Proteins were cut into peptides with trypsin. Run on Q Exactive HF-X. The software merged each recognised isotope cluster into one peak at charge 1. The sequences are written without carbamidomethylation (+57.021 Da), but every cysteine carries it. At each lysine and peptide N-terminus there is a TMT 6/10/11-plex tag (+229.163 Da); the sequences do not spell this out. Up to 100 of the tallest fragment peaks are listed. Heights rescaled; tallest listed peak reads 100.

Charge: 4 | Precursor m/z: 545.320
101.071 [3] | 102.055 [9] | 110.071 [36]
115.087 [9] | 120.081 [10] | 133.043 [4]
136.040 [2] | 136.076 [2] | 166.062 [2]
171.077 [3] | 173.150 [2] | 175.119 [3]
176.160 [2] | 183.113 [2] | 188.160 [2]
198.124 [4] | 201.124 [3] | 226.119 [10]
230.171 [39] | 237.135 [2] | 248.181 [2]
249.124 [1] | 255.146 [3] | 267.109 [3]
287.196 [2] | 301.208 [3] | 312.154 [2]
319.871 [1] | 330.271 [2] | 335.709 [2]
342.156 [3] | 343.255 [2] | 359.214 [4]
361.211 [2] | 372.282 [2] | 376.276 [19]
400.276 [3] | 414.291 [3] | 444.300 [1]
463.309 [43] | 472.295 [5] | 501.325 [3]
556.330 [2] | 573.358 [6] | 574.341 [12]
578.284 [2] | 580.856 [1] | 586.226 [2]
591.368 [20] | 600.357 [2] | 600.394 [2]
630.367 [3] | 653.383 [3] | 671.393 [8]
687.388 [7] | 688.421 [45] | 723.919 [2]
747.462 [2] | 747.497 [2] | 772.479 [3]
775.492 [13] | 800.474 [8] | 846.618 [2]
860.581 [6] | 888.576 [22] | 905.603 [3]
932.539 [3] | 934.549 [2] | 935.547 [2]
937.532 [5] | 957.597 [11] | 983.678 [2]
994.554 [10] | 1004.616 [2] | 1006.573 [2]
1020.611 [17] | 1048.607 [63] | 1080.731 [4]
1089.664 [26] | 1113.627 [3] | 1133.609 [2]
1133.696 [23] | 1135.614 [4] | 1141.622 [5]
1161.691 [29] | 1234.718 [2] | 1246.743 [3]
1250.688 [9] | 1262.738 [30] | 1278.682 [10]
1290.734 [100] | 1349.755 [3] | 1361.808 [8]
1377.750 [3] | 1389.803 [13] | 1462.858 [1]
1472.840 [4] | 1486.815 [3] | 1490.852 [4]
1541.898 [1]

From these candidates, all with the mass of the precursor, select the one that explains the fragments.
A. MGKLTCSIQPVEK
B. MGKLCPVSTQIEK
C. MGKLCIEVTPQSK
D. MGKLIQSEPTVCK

The answer is C. Matched fragment ions of the b and y series: 5 for A, 6 for B, 12 for C and 5 for D.

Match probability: 99%
Matched peaks:
m/z 376.276: y1
m/z 463.309: y2
m/z 591.368: y3
m/z 688.421: y4
m/z 361.211: b1
m/z 775.492: b3
m/z 888.576: b4
m/z 1048.607: b5
m/z 1161.691: b6
m/z 1290.734: b7
m/z 1389.803: b8
m/z 1490.852: b9
m/z 573.358: y3-H2O
m/z 574.341: y3-NH3
m/z 671.393: y4-NH3
m/z 335.709: y4-H2O 2+
m/z 1472.840: b9-H2O
m/z 747.497: a3
m/z 860.581: a4
m/z 1020.611: a5
m/z 1133.696: a6
m/z 1262.738: a7
m/z 1361.808: a8
m/z 1462.858: a9
m/z 183.113: internal VT-H2O
m/z 198.124: internal PQ-CO
m/z 201.124: internal VT
m/z 226.119: internal PQ
m/z 101.071: immonium Q
m/z 102.055: immonium E
m/z 133.043: immonium C(cam)
m/z 230.171: tag ion